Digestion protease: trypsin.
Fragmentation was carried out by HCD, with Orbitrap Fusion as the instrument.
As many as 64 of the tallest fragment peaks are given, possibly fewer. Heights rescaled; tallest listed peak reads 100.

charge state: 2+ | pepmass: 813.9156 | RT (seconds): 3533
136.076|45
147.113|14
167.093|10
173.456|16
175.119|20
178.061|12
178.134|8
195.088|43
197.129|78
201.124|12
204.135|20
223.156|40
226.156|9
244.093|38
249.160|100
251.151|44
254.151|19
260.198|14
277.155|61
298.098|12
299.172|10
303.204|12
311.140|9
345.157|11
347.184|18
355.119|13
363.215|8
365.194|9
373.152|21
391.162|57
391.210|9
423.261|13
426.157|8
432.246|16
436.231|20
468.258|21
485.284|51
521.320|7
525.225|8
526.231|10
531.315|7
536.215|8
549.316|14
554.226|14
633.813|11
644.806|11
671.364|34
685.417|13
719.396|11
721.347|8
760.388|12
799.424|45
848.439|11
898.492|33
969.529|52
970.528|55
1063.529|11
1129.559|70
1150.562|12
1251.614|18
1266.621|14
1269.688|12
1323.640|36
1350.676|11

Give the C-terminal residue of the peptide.
K, lysine.

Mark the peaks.
136.076 → imm(Y)
147.113 → y1
204.135 → y2
249.160 → a2
277.155 → b2
303.204 → y3
432.246 → y4
531.315 → y5
719.396 → y7
848.439 → y8
1063.529 → y10
1150.562 → y11
1251.614 → y12
1350.676 → y13

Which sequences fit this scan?
YIVTSSQESTVEVGK, 99%

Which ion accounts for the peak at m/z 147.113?
Ion y1 is the peak at m/z 147.113: the last residue (K), charge 1+.

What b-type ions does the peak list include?
b2.

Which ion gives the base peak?
m/z 249.160 is a2: the first 2 residues (YI), charge 1+, minus CO.